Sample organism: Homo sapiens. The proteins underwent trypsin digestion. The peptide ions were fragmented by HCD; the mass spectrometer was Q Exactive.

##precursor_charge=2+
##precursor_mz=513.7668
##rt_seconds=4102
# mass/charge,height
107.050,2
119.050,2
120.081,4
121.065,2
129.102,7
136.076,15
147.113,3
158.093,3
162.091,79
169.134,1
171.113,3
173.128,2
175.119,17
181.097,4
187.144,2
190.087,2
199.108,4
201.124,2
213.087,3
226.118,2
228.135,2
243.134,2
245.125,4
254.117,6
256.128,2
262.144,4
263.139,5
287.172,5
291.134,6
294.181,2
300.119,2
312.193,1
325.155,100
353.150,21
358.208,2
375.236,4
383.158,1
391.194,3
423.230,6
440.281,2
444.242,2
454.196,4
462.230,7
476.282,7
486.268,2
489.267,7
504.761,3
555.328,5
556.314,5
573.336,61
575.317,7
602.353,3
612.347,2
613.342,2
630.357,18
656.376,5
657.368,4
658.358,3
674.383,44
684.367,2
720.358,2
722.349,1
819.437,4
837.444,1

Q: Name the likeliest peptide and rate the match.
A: [+26.0157]-YYTPTISR
Match confidence: 85%
Could also be: none of these (confidence 15%)

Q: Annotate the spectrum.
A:
136.076,immonium Y
158.093,y1-NH3
162.091,a1
171.113,int. TP-CO
173.128,int. IS-CO
175.119,y1
181.097,int. TP-H2O
190.087,b1
199.108,int. TP
201.124,int. IS
245.125,y2-NH3
287.172,y5++
294.181,int. PTI-H2O
312.193,int. PTI
325.155,a2
353.150,b2
358.208,y3-NH3
375.236,y3
454.196,b3
476.282,y4
504.761,p-H2O++
555.328,y5-H2O
556.314,y5-NH3
573.336,y5
656.376,y6-H2O
674.383,y6
819.437,y7-H2O
837.444,y7

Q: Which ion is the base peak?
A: The annotation at m/z 325.155 is a2, which stands for the first 2 residues (YY), charge 1+, minus CO.

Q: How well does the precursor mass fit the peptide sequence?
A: Computed m/z 513.7664, giving +0.8 ppm error.